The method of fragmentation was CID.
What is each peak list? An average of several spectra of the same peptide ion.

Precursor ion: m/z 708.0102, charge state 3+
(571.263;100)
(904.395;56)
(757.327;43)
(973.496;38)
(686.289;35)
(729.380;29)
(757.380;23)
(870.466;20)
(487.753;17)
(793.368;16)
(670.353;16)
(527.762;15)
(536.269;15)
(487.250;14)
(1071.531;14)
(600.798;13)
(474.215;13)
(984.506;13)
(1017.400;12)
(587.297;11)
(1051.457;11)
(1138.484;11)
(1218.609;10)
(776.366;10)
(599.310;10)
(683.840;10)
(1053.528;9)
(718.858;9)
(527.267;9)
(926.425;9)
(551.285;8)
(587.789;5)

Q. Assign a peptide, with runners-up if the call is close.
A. KPEIMASINSFFADPPKDD (secure)

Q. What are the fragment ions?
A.
mz,ion
474.215,y4
527.267,b10-H2O²⁺
527.762,b10-NH3²⁺
536.269,b10²⁺
571.263,y5
599.310,b5
600.798,b11-H2O²⁺
670.353,b6
686.289,y6
718.858,b13²⁺
729.380,a7
757.327,y7
757.380,b7
776.366,b14²⁺
870.466,b8
904.395,y8
984.506,b9
1051.457,y9
1053.528,b10-H2O
1071.531,b10
1138.484,y10
1218.609,b11

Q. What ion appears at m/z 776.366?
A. The peak at m/z 776.366 is the ion b14²⁺, which here means the first 14 residues (KPEIMASINSFFAD), charge 2+.

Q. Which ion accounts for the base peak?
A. m/z 571.263, ion y5, the last 5 residues (PPKDD), charge 1+.

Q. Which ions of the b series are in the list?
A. b5, b6, b7, b8, b9, b10, b11, b13 and b14.